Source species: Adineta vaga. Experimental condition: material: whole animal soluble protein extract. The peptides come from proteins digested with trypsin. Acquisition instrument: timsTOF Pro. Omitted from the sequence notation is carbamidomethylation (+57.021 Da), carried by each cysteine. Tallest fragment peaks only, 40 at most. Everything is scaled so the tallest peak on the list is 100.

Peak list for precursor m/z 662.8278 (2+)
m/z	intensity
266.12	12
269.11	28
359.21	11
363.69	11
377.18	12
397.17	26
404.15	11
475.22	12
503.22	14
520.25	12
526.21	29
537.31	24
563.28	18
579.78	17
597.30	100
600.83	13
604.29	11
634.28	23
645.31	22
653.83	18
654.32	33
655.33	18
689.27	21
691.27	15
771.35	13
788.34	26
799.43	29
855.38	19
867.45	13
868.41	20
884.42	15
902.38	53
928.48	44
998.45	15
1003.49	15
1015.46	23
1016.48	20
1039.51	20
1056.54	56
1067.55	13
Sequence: MHQEYVNIYK
Confidence: 99%
Monoisotopic mass: 1323.6282 Da
Intensity explained: 63%
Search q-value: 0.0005
Measured neutral mass: 1323.641 Da
Order not shown by the fragments: Y9-K10
Peak identities:
266.12	12	HQ internal
269.11	28	b2
359.21	11	?
363.69	11	?
377.18	12	YVN internal
397.17	26	b3
404.15	11	?
475.22	12	?
503.22	14	?
520.25	12	?
526.21	29	b4
537.31	24	y4
563.28	18	?
579.78	17	?
597.30	100	y9^2
600.83	13	?
604.29	11	?
634.28	23	?
645.31	22	?
653.83	18	parent-H2O^2
654.32	33	parent-NH3^2
655.33	18	?
689.27	21	b5
691.27	15	?
771.35	13	?
788.34	26	b6
799.43	29	y6
855.38	19	?
867.45	13	?
868.41	20	?
884.42	15	?
902.38	53	b7
928.48	44	y7
998.45	15	b8-NH3
1003.49	15	?
1015.46	23	b8
1016.48	20	?
1039.51	20	y8-NH3
1056.54	56	y8
1067.55	13	?